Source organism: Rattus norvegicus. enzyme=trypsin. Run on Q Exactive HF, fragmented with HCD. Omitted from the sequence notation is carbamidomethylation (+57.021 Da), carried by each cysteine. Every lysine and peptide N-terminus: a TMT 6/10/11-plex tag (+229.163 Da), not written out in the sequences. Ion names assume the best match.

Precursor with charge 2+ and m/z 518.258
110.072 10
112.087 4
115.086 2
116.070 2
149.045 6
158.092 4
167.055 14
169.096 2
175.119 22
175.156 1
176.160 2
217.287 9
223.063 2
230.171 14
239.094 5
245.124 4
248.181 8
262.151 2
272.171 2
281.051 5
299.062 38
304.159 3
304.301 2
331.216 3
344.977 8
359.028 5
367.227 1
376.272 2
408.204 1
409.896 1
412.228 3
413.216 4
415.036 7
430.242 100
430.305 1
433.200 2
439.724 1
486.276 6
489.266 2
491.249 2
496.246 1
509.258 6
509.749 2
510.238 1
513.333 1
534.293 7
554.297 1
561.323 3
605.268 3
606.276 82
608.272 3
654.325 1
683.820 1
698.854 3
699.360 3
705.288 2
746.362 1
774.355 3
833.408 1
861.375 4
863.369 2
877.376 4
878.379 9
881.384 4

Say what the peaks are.
112.087 = imm(R-NH3); 158.092 = y1-NH3; 169.096 = internal PA; 175.119 = y1; 230.171 = cleaved tag; 245.124 = y2-NH3; 262.151 = y2; 331.216 = b1; 412.228 = y4-H2O; 413.216 = y4-NH3; 430.242 = y4; 491.249 = b2; 509.258 = parent-H2O(2+); 509.749 = parent-NH3(2+); 606.276 = b3; 774.355 = b5

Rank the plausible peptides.
TCDPASR, strong

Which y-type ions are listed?
y1, y2 and y4.

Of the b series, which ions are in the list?
b1, b2, b3 and b5.

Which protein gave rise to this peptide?
DNA (cytosine-5)-methyltransferase 1 (Dnmt1, Q9Z330), residues 1488 to 1494.